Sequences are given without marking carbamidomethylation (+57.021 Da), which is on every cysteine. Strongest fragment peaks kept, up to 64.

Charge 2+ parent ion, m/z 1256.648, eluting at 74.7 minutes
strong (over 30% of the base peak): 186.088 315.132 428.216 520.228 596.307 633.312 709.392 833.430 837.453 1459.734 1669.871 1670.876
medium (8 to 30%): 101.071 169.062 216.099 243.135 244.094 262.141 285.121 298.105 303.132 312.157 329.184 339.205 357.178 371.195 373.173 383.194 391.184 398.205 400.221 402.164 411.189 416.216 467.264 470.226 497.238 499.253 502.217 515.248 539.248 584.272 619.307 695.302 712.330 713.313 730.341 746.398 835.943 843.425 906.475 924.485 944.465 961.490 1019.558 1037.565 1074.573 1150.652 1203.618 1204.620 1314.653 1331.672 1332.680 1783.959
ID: ANELSSQLPLGAQELQSILEQ[+0.9840]DK 99%
Intensity explained: 80%; Neutral mass: 2511.281 Da
Ions assigned:
ion	m/z
imm Q	101.071
b_2-NH3	169.062
b_2	186.088
internal SQ	216.099
internal EL	243.135
internal NE	244.094
y_2	262.141
internal SSQ-H2O	285.121
b_3-NH3	298.105
internal SSQ	303.132
b_3	315.132
internal SQL	329.184
internal QLP	339.205
internal NEL	357.178
internal QEL	371.195
y_3-H2O	373.173
y_3	391.184
a_4	400.221
b_4-NH3	411.189
internal LSSQ	416.216
b_4	428.216
internal PLGAQ	467.264
b_5-H2O	497.238
internal QELQ	499.253
y_4-H2O	502.217
b_5	515.248
y_4	520.228
b_6-H2O	584.272
internal PLGAQE	596.307
y_5	633.312
b_7-H2O	712.330
b_7-NH3	713.313
b_7	730.341
y_6	746.398
y_7	833.430
b_8	843.425
y_8-NH3	944.465
y_8	961.490
y_9	1074.573
y_10	1203.618
y_10 13C	1204.620
y_11-NH3	1314.653
y_11	1331.672
y_11 13C	1332.680
y_13	1459.734
y_15	1669.871
y_15 13C	1670.876

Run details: Sample from Homo sapiens. The sample: clinical group: histologically normal; time: adult; material: heart; extract: basic reversed-phase peptide fractionation; method: basic reversed-phase fractionation, LTQ Orbitrap Velos; fraction: 13. Proteins were proteolysed with trypsin. The fragmentation method was HCD.